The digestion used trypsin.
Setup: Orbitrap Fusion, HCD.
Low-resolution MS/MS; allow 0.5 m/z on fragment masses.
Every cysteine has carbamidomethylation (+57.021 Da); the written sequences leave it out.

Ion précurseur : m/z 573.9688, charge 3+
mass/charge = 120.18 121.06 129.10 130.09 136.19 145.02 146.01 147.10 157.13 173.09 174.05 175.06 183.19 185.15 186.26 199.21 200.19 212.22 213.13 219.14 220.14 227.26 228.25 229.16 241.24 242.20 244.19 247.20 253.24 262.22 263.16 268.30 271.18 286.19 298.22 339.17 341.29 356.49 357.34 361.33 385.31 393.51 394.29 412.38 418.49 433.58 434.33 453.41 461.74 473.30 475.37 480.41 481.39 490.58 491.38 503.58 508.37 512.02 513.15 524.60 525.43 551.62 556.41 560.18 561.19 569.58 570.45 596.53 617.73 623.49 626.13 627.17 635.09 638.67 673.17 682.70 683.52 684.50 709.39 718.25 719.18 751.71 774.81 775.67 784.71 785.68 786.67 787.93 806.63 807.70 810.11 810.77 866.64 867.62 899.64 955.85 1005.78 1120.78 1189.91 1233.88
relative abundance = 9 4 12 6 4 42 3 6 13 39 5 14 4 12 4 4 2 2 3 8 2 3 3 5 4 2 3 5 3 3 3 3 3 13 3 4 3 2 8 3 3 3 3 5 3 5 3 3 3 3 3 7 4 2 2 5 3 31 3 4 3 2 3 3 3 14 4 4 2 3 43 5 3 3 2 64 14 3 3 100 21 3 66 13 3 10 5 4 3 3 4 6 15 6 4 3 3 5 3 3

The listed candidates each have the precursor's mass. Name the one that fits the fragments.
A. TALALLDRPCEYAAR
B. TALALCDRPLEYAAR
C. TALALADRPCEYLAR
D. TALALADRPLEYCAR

(A)
In terms of matched b and y ions, the counts are 16 for A, 12 for B, 9 for C and 11 for D.

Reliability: 99%
Peak identities: 175.06 y1, 480.41 y4, 866.64 y7, 512.02 y8^2, 569.58 y9^2, 626.13 y10^2, 682.70 y11^2, 718.25 y12^2, 774.81 y13^2, 810.11 y14^2, 173.09 b2, 286.19 b3, 357.34 b4, 157.13 y1-H2O, 145.02 a2, 136.19 imm. Y, 867.62 y7 M+1